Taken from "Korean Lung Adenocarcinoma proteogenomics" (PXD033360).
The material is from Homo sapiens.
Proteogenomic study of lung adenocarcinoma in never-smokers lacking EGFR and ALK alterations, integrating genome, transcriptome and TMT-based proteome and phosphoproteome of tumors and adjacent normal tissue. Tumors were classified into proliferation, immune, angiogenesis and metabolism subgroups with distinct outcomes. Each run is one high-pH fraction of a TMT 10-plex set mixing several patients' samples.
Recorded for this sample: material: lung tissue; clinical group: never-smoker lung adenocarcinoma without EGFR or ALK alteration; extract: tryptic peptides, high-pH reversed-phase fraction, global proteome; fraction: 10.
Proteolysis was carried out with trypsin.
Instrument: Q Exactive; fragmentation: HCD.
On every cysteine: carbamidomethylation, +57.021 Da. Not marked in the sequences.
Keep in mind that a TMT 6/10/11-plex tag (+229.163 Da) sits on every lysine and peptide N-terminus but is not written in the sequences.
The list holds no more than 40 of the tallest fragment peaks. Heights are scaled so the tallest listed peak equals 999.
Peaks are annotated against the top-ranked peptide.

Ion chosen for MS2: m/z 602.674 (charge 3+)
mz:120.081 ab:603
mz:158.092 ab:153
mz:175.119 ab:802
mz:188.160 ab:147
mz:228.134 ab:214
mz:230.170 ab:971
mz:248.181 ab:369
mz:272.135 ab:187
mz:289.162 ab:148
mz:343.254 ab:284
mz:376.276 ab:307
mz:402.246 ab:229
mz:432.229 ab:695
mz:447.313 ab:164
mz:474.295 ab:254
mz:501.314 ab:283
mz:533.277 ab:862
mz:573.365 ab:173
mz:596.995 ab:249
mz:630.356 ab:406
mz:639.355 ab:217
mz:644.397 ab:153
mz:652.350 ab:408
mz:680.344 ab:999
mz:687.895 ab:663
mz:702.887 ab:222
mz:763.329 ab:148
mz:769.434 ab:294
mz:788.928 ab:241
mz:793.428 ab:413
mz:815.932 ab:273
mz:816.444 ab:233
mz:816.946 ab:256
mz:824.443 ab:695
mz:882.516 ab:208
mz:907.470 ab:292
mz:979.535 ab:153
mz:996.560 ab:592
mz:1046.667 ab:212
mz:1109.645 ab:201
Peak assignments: 175.119 -> y(1); 289.162 -> y(2); 402.246 -> y(3); 501.314 -> y(4); 630.356 -> y(5); 687.895 -> y(11)++; 432.229 -> b(2); 533.277 -> b(3); 680.344 -> b(4); 793.428 -> b(5); 907.470 -> b(6); 702.887 -> b(10)++; 816.444 -> b(12)++; 158.092 -> y(1)-NH3; 272.135 -> y(2)-NH3; 769.434 -> y(6)-NH3; 882.516 -> y(7)-NH3; 996.560 -> y(8)-NH3; 1109.645 -> y(9)-NH3; 652.350 -> a(4); 596.995 -> parent-NH3+++; 228.134 -> int. IN; 120.081 -> imm. F; 230.170 -> cleaved tag; 816.946 -> b(12)++ isotope
Call: SDTFINLREVLNR (high)
Chemical formula: C76[13C]4H133N22[15N]O24; Theoretical neutral mass: 1804.9998 Da; Share of listed intensity explained: 74%; Source protein: Calpain-2 catalytic subunit (CAPN2, P17655); Location: 462-474; Species: Homo sapiens; Neutral mass: 1805.000 Da; Residues the ladder does not order: S1-D2, L7-R8